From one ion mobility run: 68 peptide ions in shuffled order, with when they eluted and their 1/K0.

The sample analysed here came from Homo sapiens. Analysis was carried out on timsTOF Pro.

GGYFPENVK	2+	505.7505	38.4	0.851
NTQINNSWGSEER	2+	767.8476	32.0	0.997
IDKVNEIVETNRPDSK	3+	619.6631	32.7	0.893
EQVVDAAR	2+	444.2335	18.6	0.825
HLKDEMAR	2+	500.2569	3.7	0.846
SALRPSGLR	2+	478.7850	20.1	0.844
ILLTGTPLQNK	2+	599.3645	51.9	0.943
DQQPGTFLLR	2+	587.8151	55.8	0.914
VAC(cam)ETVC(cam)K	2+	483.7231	14.4	0.810
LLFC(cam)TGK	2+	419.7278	40.1	0.785
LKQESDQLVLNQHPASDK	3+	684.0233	30.1	0.931
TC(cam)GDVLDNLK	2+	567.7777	45.3	0.918
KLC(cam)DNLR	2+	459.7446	16.2	0.831
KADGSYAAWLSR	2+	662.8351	43.9	0.961
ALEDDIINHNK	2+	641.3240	35.9	0.969
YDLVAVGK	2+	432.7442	41.2	0.791
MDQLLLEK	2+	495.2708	45.8	0.858
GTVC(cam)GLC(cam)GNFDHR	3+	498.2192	34.6	0.803
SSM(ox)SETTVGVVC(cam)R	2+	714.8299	30.0	0.973
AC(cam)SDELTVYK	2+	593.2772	35.4	0.895
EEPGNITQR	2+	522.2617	20.8	0.857
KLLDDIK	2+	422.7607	30.7	0.809
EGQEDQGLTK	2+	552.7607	14.9	0.864
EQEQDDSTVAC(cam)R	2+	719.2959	17.7	0.965
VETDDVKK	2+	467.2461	0.4	0.815
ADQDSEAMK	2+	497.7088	3.2	0.805
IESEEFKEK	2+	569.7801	19.5	0.906
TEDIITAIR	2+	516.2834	50.4	0.854
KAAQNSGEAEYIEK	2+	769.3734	19.9	1.017
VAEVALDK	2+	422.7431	26.7	0.783
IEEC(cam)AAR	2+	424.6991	9.0	0.770
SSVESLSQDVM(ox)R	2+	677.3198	38.0	0.962
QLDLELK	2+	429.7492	47.2	0.830
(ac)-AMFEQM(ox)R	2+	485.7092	47.9	0.822
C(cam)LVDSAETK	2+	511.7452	25.3	0.861
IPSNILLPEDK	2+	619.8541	57.1	0.952
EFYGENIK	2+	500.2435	35.6	0.848
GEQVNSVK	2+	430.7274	3.4	0.779
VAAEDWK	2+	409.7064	24.3	0.759
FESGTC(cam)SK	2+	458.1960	1.4	0.793
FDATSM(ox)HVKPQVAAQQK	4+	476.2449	26.5	0.854
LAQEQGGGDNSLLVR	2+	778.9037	40.5	1.023
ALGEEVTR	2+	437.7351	21.7	0.811
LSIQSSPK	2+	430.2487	24.1	0.821
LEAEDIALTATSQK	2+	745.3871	53.5	1.025
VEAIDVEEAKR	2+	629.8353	29.6	0.966
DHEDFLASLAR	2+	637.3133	58.2	0.944
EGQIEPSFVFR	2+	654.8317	62.8	0.944
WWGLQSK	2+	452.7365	50.2	0.810
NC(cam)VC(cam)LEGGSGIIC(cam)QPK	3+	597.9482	49.9	0.924
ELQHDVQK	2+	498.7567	4.7	0.839
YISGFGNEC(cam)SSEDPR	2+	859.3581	39.4	1.038
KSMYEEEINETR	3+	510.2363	30.7	0.834
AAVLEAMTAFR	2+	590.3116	65.8	0.886
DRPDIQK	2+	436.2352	7.6	0.793
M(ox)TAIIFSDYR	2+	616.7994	54.5	0.923
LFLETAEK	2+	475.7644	42.3	0.829
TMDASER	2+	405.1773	1.0	0.767
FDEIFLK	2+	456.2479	59.2	0.804
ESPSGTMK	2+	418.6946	1.6	0.761
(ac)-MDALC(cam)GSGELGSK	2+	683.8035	62.0	0.993
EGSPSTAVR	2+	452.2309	13.5	0.789
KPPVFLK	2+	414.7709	26.9	0.811
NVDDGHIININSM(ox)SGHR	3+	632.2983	33.8	0.908
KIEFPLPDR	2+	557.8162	49.3	0.871
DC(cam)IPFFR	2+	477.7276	64.4	0.813
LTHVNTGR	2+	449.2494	2.5	0.794
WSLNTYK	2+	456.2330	41.1	0.801